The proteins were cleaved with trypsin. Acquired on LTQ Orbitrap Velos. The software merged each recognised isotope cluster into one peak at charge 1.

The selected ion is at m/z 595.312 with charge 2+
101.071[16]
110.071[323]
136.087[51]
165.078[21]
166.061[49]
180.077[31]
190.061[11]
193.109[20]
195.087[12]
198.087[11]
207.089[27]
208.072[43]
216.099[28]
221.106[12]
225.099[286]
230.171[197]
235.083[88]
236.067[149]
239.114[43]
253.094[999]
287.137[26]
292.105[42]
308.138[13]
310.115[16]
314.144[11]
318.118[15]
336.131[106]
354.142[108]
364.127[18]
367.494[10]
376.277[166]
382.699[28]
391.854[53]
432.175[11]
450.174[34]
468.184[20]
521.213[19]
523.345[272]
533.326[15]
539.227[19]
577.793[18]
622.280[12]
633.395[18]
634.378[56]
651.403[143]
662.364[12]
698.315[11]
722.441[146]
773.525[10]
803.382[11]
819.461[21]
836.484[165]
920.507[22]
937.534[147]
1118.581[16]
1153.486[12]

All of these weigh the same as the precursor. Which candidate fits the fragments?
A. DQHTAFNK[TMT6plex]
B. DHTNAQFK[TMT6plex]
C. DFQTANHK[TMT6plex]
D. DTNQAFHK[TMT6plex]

(B)

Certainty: 99%
Peaks accounted for: 101.071 (imm. Q); 110.071 (imm. H); 198.087 (int. TN-H2O); 216.099 (int. TN); 225.099 (a2+); 230.171 (whole tag); 235.083 (b2-H2O+); 239.114 (int. HT); 253.094 (b2+); 287.137 (int. TNA); 314.144 (int. NAQ); 336.131 (b3-H2O+); 354.142 (b3+); 376.277 (y1+); 450.174 (b4-H2O+); 468.184 (b4+); 521.213 (b5-H2O+); 523.345 (y2+); 539.227 (b5+); 633.395 (y3-H2O+); 634.378 (y3-NH3+); 651.403 (y3+); 722.441 (y4+); 819.461 (y5-NH3+); 836.484 (y5+); 920.507 (y6-NH3+); 937.534 (y6+)